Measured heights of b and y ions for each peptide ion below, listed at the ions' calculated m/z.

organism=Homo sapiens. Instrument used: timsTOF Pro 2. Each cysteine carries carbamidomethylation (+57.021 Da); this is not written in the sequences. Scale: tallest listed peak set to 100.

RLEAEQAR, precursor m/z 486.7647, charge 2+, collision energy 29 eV
• 374.215;34 (y3)
• 399.235;70 (b3)
• 503.257;14 (y4)
• 574.294;29 (y5)
• 599.315;50 (b5)
• 703.337;51 (y6)
• 727.373;17 (b6)
• 798.410;16 (b7)
• 816.421;100 (y7)

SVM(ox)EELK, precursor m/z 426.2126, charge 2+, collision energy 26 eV
• 260.197;26 (y2)
• 334.143;25 (b3)
• 389.239;29 (y3)
• 463.186;21 (b4)
• 518.282;37 (y4)
• 665.317;100 (y5)
• 764.386;8 (y6)

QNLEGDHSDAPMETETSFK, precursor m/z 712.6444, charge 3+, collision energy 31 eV
• 243.109;45 (b2)
• 356.193;24 (b3)
• 356.679;29 (y6^2+)
• 381.213;25 (y3)
• 421.201;17 (y7^2+)
• 441.191;20 (b8^2+)
• 482.261;16 (y4)
• 485.235;34 (b4)
• 498.704;26 (b9^2+)
• 534.223;45 (b10^2+)
• 535.247;100 (y9^2+)
• 570.766;20 (y10^2+)
• 611.304;21 (y5)
• 648.270;17 (b12^2+)
• 657.284;9 (b6)
• 712.351;9 (y6)
• 712.791;4 (b13^2+)
• 740.325;6 (y13^2+)
• 797.838;16 (y14^2+)
• 826.349;30 (y15^2+)
• 841.394;19 (y7)
• 890.870;19 (y16^2+)
• 947.412;32 (y17^2+)
• 972.434;8 (y8)
• 996.402;22 (b9)
• 1004.434;14 (y18^2+)
• 1067.439;10 (b10)
• 1069.487;18 (y9)
• 1140.524;21 (y10)
• 1295.532;4 (b12)
• 1342.583;15 (y12)

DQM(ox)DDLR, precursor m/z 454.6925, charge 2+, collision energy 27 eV
• 244.093;42 (b2)
• 288.203;97 (y2)
• 391.128;17 (b3)
• 403.230;60 (y3)
• 518.257;95 (y4)
• 621.182;14 (b5)
• 665.292;100 (y5)

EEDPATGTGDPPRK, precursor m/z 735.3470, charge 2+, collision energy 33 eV
• 497.319;100 (y4)
• 612.346;38 (y5)
• 643.257;11 (b6)
• 669.368;28 (y6)
• 700.278;28 (b7)
• 801.326;26 (b8)
• 827.437;10 (y8)
• 928.485;60 (y9)
• 973.375;13 (b10)
• 1096.575;34 (y11)

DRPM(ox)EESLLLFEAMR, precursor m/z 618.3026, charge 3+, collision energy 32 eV
• 306.159;5 (y2)
• 323.137;32 (b5^2+)
• 327.157;20 (y5^2+)
• 369.188;7 (b3)
• 377.197;38 (y3)
• 383.699;26 (y6^2+)
• 431.174;21 (b7^2+)
• 487.716;53 (b8^2+)
• 506.239;100 (y4)
• 516.224;27 (b4)
• 544.258;16 (b9^2+)
• 645.266;14 (b5)
• 653.308;68 (y5)
• 766.392;60 (y6)
• 774.309;12 (b6)
• 861.341;38 (b7)
• 879.476;28 (y7)
• 974.425;26 (b8)
• 1087.509;23 (b9)

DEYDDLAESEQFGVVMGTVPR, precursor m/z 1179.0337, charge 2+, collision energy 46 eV
• 272.172;51 (y2)
• 371.240;14 (y3)
• 408.140;23 (b3)
• 472.288;43 (y4)
• 523.167;47 (b4)
• 529.309;41 (y5)
• 638.194;43 (b5)
• 660.350;61 (y6)
• 751.278;23 (b6)
• 759.418;100 (y7)
• 822.315;42 (b7)
• 858.487;40 (y8)
• 915.508;27 (y9)
• 951.358;31 (b8)
• 1038.390;10 (b9)
• 1062.576;25 (y10)
• 1190.635;35 (y11)
• 1295.491;23 (b11)
• 1319.678;10 (y12)
• 1406.710;13 (y13)

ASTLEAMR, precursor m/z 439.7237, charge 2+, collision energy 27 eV
• 260.124;21 (b3)
• 306.159;26 (y2)
• 373.208;20 (b4)
• 377.197;42 (y3)
• 506.239;100 (y4)
• 573.288;5 (b6)
• 619.323;63 (y5)
• 720.371;72 (y6)
• 807.403;14 (y7)

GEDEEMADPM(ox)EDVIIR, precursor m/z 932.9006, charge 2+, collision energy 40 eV
• 401.287;19 (y3)
• 431.141;42 (b4)
• 500.355;40 (y4)
• 560.183;66 (b5)
• 615.382;100 (y5)
• 691.224;39 (b6)
• 744.425;44 (y6)
• 762.261;79 (b7)
• 877.288;44 (b8)
• 988.513;77 (y8)
• 1103.540;16 (y9)
• 1121.376;35 (b10)
• 1305.618;35 (y11)

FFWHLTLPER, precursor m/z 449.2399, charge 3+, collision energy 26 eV
• 295.144;19 (b2)
• 304.162;6 (y2)
• 366.187;31 (b5^2+)
• 401.214;38 (y3)
• 433.248;56 (y7^2+)
• 514.298;51 (y4)
• 526.288;32 (y8^2+)
• 599.822;41 (y9^2+)
• 615.346;100 (y5)
• 618.282;15 (b4)
• 728.430;59 (y6)
• 731.366;12 (b5)
• 832.414;20 (b6)
• 865.489;54 (y7)